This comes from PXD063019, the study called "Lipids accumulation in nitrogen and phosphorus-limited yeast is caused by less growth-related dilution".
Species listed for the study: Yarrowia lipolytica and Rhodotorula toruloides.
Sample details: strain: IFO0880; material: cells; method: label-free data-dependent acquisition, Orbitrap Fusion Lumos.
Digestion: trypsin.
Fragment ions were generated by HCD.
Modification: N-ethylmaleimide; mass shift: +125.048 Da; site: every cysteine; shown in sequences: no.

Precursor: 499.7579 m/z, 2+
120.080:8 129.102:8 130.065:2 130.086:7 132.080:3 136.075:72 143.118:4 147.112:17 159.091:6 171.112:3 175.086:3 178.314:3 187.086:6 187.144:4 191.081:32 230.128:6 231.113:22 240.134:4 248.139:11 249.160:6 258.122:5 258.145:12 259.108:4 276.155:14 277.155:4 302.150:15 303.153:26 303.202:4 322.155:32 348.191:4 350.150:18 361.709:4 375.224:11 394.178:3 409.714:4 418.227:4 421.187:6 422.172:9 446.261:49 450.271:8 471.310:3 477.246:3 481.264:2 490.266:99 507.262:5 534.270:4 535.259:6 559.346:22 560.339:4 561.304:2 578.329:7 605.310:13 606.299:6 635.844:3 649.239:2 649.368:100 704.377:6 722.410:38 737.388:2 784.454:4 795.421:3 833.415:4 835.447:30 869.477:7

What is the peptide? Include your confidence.
* YWAQFGVK 0.99

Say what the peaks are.
120.080 [Imm-F], 129.102 [y1-H2O], 130.086 [y1-NH3], 136.075 [Imm-Y], 147.112 [y1], 159.091 [Imm-W], 303.202 [y3], 322.155 [a2], 350.150 [b2], 409.714 [y7-NH3 2+], 418.227 [y7 2+], 421.187 [b3], 450.271 [y4], 561.304 [y5-NH3], 578.329 [y5], 649.368 [y6], 835.447 [y7]

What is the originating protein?
BY PROTMAP: gi|472583530|gb|EMS21163.1| translation Initiation factor eIF-4e-like domain protein [Rhodosporidium toruloides NP11] (FGENESH: predicted gene_1.268, A0A0K3C6Y2, Rhodotorula toruloides), residues 56 to 63 (shared; other genes: 1).